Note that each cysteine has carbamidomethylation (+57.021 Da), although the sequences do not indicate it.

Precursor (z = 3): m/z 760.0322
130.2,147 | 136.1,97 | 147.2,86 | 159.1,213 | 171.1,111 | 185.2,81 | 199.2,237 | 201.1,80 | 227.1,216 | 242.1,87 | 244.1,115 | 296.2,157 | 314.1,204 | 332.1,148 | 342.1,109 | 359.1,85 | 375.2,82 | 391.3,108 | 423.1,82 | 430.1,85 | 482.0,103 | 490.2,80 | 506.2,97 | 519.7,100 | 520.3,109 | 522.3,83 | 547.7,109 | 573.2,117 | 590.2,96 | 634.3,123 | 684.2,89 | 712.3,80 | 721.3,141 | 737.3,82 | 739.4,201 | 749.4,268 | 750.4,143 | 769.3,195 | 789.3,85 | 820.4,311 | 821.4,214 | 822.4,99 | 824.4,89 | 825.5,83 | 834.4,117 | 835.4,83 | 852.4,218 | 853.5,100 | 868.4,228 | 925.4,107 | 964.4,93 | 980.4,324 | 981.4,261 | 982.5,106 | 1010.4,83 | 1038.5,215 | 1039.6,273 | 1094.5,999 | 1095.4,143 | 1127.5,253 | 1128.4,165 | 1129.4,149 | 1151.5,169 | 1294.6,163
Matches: {"LGAICHSLWLFCADNEMLK": "firm, 99%"}
Mods: only the fixed ones
Formula: C101H156N26O28S3
Theoretical neutral mass: 2277.0745 Da
Intensity explained: 34%
Bonds covered: 11 of 18
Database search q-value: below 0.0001
Source protein: ThiJ/PfpI (Tery_5019, Q10UZ3)
Organism: Trichodesmium erythraeum
Order taken from the database: L1-G2, A3-S7, D14-N15, M17-L18
Fragment matches: 980.4 is y8; 820.4 is y7; 749.4 is y6; 1127.5 is y9; 852.4 is b8; 1038.5 is b9; 159.1 is imm(W); 739.4 is b7; 1128.4 is y9+i; 750.4 is y6+i; 634.3 is y5 or b6-H2O; 834.4 is b8-H2O; 171.1 is b2; 520.3 is y4; 391.3 is y3; 519.7 is b9²⁺; 853.5 is b8+i; 242.1 is b3 or y2-H2O; 147.2 is y1; 375.2 is y6²⁺

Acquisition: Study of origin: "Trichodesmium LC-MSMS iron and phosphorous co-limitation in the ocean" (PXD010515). Source organism: Trichodesmium erythraeum IMS101. Sample conditions: strain: IMS101. The proteins were cleaved with trypsin. Instrument used: Orbitrap Fusion. Expect fragment mass errors of up to 0.5 m/z.